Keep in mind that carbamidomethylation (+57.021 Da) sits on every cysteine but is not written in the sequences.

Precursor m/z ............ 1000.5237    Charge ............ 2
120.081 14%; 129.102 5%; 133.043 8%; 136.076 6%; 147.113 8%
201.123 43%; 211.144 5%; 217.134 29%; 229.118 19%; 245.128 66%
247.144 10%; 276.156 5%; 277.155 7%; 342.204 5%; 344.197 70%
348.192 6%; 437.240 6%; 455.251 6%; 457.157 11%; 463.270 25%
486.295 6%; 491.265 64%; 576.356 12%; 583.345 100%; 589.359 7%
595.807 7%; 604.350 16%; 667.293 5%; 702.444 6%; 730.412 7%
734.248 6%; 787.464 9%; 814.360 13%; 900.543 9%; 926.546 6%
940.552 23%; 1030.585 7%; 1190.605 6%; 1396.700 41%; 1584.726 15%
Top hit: PFVFIPEDDPLFPPIEK (near certain)
PTMs: none
Elemental formula: C99H142N18O26
Calculated mass: 1999.0343 Da
Precursor mass error: -0.7 ppm
Protein: RNA cytosine C(5)-methyltransferase NSUN2 (NSUN2, Q08J23)
Position in protein: 519-535
Precursor neutral mass: 1999.033 Da
Residues whose order the peaks leave open: P1-F2, P6-D9, P10-L11, P14-I15
Matched peaks:
  583.345 y5
  344.197 b3
  245.128 b2
  491.265 b4
  1396.700 y12
  217.134 a2
  463.270 a4
  940.552 y8
  604.350 b5
  120.081 imm F
  576.356 a5
  457.157 int(PEDD)
  247.144 int(FV)
  147.113 y1
  730.412 y6
  437.240 int(PPIE)
  486.295 y4
  276.156 y2
  129.102 y1-H2O
  667.293 int(PEDDPL)
  211.144 int(IP)

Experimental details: Species: Homo sapiens. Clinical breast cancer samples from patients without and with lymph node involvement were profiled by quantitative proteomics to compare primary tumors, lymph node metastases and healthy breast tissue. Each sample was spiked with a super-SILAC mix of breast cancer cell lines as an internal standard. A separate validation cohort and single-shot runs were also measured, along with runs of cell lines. The sample: strain: MCF7; material: cell line. Fragmentation used: HCD.